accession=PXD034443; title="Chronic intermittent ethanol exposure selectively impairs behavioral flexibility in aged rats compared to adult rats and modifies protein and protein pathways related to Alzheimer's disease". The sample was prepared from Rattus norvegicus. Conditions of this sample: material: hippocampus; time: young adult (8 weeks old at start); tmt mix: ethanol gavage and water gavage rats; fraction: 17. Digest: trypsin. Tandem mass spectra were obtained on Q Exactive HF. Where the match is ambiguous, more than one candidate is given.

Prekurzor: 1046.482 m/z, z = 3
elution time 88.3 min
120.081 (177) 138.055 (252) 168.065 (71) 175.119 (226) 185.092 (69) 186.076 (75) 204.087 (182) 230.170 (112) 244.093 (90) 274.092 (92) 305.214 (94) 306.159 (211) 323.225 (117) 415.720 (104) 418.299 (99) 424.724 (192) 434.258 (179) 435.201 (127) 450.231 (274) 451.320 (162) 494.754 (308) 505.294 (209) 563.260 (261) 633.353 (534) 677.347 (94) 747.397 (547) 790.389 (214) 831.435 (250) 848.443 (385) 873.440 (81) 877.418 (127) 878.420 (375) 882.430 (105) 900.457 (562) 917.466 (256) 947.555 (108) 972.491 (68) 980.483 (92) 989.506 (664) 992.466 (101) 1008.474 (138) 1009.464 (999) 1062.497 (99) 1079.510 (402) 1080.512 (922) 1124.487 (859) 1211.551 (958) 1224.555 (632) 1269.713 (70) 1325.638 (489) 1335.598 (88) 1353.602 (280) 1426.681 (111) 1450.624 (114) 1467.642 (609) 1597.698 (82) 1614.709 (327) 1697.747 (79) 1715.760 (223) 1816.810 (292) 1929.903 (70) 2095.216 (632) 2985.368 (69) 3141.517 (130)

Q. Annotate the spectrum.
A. 175.119 [y1]; 306.159 [y2]; 435.201 [y3]; 563.260 [y4]; 790.389 [y6]; 877.418 [y7]; 434.258 [b1]; 505.294 [b2]; 633.353 [b3]; 747.397 [b4]; 848.443 [b5]; 1008.474 [b6]; 1079.510 [b7]; 980.483 [a6]; 120.081 [immonium F]; 305.214 [whole tag]

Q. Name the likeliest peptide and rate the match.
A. [TMTpro]-EAQNTC[Carbamidomethyl]AMLTTFNEVDMSNIQEMR [very strong, 99%]

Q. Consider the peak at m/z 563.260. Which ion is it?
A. At m/z 563.260 the ion is y4, which denotes the last 4 residues (QEMR), charge 1+.

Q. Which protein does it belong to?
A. Dihydrolipoyllysine-residue succinyltransferase component of 2-oxoglutarate dehydrogenase complex, mitochondrial (Dlst, Q01205), residues 241 to 264.

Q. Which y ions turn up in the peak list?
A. y1, y2, y3, y4, y6 and y7.